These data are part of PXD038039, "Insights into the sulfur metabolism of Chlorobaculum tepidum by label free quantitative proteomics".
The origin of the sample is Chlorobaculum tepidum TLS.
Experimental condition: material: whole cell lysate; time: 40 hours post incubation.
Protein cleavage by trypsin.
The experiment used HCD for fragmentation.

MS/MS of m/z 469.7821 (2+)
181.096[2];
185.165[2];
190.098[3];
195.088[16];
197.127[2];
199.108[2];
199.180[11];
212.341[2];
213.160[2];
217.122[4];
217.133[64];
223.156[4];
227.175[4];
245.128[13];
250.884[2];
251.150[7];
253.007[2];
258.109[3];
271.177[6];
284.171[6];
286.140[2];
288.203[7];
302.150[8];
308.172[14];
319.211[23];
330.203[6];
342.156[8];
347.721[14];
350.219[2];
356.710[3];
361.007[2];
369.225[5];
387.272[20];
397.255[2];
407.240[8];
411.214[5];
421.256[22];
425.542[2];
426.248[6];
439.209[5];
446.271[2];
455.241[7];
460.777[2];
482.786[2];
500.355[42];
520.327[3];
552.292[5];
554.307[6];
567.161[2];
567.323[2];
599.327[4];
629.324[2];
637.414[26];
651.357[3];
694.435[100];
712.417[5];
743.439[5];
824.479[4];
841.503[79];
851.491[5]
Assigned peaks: 185.165 [int(LV-28)], 195.088 [int(GH)], 213.160 [int(LV)], 217.133 [a2], 223.156 [int(HL-28)], 245.128 [b2], 251.150 [int(HL)], 271.177 [y2-17], 288.203 [y2], 302.150 [b3], 308.172 [int(GHL)], 319.211 [y5^2], 342.156 [int(FGH)], 347.721 [y6^2], 350.219 [int(HLV)], 387.272 [y3], 407.240 [int(GHLV)], 411.214 [a4], 421.256 [y7^2], 439.209 [b4], 455.241 [int(FGHL)], 460.777 [parent-18^2], 500.355 [y4], 552.292 [b5], 637.414 [y5], 651.357 [b6], 694.435 [y6], 824.479 [y7-17], 841.503 [y7]
Best match: PFGHLVLR
Probability: 99%
Modifications: none | Matched intensity: 83% | Cleavages seen: 6 of 7 | Protein match: Phospho-2-dehydro-3-deoxyheptonate aldolase (aroF, Q8KDR4) | Location: 226-233 | Order not shown by the fragments: L7-R8